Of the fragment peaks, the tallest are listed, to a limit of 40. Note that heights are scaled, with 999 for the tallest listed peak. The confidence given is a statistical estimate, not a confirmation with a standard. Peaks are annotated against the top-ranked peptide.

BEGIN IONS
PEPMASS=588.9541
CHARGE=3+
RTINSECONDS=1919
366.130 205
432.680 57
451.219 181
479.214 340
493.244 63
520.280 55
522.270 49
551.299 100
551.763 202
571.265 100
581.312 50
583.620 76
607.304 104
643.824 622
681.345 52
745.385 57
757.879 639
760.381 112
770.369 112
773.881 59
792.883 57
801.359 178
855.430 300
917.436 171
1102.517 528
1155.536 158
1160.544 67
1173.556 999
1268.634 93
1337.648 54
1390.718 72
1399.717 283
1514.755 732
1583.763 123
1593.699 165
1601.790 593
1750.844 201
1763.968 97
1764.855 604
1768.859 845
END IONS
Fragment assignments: 607.304 = y5; 770.369 = y6 +Y; 917.436 = y7 +F; 1102.517 = y9 +GQ; 551.763 = y9(2+); 1173.556 = y10 +A; 643.824 = y11(2+) +I; 1399.717 = y12 +I; 1514.755 = y13 +D; 757.879 = y13(2+); 1601.790 = y14 +S; 366.130 = b3 +YSD; 479.214 = b4 +I; 1155.536 = y10-H2O; 1268.634 = y11-H2O; 1583.763 = y14-H2O; 792.883 = y14-NH3(2+); 451.219 = a4; 1764.855 = precursor
Leading candidate: YSDIIAGQFYGHTHR (prob. 0.99)
Modifications: none; Share of listed intensity explained: 71%; Bond coverage: 9 of 14; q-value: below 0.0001; Observed mass: 1763.840 Da

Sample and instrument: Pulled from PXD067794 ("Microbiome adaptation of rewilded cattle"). Organism: Bos taurus. Sample conditions: material: feces; setting: rewilded free-ranging herd, forest and coastal foraging; extract: microbial cell protein, in-gel tryptic digest. Enzyme: trypsin. The mass spectrometer was timsTOF Pro.